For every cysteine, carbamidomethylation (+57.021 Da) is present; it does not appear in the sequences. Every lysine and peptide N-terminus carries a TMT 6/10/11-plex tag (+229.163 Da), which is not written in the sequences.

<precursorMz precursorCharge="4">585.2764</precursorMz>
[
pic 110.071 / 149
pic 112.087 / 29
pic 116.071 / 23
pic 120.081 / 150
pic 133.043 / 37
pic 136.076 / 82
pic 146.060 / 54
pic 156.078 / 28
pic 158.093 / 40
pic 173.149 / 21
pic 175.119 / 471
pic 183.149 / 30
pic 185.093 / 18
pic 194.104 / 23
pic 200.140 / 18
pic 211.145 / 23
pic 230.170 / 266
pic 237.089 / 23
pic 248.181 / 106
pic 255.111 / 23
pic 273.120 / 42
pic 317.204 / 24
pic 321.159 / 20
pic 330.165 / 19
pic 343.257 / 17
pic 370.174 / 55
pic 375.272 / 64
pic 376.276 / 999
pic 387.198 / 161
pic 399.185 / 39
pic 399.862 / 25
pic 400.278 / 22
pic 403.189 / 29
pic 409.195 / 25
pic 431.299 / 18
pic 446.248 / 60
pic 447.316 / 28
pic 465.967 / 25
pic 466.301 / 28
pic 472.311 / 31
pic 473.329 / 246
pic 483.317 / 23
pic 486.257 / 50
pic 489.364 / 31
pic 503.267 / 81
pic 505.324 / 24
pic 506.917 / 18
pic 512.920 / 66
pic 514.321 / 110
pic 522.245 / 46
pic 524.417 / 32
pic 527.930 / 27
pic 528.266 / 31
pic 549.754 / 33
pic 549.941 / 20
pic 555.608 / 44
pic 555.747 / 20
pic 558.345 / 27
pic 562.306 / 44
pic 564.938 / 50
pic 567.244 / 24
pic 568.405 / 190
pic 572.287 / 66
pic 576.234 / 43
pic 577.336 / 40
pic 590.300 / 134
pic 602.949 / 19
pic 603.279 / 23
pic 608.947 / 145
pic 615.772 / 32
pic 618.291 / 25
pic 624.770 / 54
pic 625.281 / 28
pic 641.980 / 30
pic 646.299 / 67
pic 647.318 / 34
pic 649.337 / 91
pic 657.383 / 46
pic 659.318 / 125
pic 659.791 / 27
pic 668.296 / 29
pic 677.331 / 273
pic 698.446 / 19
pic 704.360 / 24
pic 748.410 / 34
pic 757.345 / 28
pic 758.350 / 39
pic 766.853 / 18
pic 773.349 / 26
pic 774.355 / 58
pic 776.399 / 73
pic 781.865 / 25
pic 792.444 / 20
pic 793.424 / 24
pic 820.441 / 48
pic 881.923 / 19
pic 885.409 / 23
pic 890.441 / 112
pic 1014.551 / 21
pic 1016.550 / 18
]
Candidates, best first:
1) SEGSSVNLSPPLEQCVPDR, carrying a calcium ion in place of two protons (+37.947 Da) at an undetermined site (prob. 0.90)
Source protein: Prothrombin (F2, P00734)
Labelled peaks: 175.119: y1 | 387.198: y3 | 194.104: y3++ | 646.299: y5 | 774.355: y6 | 624.770: y10++ | 668.296: y11++ | 317.204: b1 | 446.248: b2 | 503.267: b3 | 590.300: b4 | 677.331: b5 | 776.399: b6 | 890.441: b7 | 158.093: y1-NH3 | 273.120: y2-NH3 | 370.174: y3-NH3 | 567.244: y9-H2O++ | 615.772: y10-H2O++ | 773.349: y13-NH3++ | 572.287: b4-H2O | 659.318: b5-H2O | 562.306: a4 | 649.337: a5 | 748.410: a6 | 112.087: R-NH3 immonium | 133.043: C(cam) immonium | 230.170: tag ion

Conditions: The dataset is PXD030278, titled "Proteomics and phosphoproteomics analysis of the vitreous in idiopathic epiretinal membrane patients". Source organism: Homo sapiens. Sample conditions: material: vitreous humor. Digestion protease: trypsin. Acquisition: HCD on Orbitrap Exploris 480.